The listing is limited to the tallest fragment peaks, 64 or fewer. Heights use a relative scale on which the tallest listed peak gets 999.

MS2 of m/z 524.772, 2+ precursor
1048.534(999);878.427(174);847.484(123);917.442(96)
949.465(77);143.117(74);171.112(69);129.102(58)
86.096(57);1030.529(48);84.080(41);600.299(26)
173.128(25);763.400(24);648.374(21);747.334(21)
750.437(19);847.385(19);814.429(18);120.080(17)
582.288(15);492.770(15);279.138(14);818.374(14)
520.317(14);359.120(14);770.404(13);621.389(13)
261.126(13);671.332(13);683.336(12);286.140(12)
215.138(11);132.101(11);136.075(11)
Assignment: VADDQKLM[+15.9949]I
Conf.: 99%
Alternatives: nothing close
Modified residues: oxidation on M8
Molecular formula: C44H77N11O16S
Bond coverage: 7 of 8
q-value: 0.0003
Peak identities: imm K-17 (84.080) | imm L/I (86.096) | y1 (132.101) | a2 (143.117) | b2 (171.112) | y2-64 (215.138) | y2-18 (261.126) | y2 (279.138) | b3 (286.140) | int(DDQ) (359.120) | p-64^2 (492.770) | y4 (520.317) | y5 (648.374) | y6 (763.400) | b7 (770.404) | y7-64 (814.429) | y7 (878.427) | b8 (917.442) | y8 (949.465) | p (1048.534)

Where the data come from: Species of origin: Homo sapiens. The sample: run type: fraction series; strain: SK-N-MC expressing HLA-A*02:01; material: cells; health: Ewing sarcoma; treatment: untreated; extract: HLA class I peptides (bb7.2 immunoprecipitation); fraction: 10. The peptides went into the measurement without being digested by a protease. The mass spectrometer was Orbitrap Fusion.